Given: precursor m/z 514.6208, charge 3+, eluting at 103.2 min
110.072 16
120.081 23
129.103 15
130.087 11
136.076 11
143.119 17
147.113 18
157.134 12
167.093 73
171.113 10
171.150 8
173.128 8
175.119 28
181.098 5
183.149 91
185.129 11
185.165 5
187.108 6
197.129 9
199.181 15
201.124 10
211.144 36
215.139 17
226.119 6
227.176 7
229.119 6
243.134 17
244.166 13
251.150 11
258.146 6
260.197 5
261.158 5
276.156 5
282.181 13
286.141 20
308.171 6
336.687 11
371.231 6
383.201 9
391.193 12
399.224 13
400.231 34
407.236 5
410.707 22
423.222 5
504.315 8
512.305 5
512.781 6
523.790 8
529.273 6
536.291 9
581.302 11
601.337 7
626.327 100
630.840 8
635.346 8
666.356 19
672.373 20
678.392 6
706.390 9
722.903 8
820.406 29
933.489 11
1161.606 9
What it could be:
#1 PLAVDLLH[+57.0215]PEPQR | fairly confident
Elemental formula: C69H112N20O20
Theoretical neutral mass: 1540.8362 Da
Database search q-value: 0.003
Organism: Caenorhabditis elegans
Residues whose order the peaks leave open: P11-Q12
Ion assignments: 110.07 (Imm-H), 143.12 (int. AV-CO), 157.13 (int. LA-CO), 171.11 (int. AV), 175.12 (y1), 183.15 (a2), 185.13 (int. LA), 199.18 (int. LL-CO), 201.12 (int. DL-CO), 211.14 (b2), 226.12 (int. PQ), 227.18 (int. LL), 229.12 (int. DL), 282.18 (b3), 286.14 (int. AVD), 308.17 (int. LH[+57.0215]), 383.20 (y3-NH3), 399.22 (int. LAVD), 400.23 (y3), 410.71 (y6^2), 523.79 (y8^2), 529.27 (y4), 581.30 (y9^2), 626.33 (y5), 630.84 (y10^2), 666.36 (y11^2), 722.90 (y12^2), 820.41 (y6), 933.49 (y7), 1161.61 (y9)

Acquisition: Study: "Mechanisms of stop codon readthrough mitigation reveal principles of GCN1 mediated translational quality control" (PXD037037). The study covers Caenorhabditis elegans and Homo sapiens. Cleaved with trypsin. Acquisition: HCD on Q Exactive HF.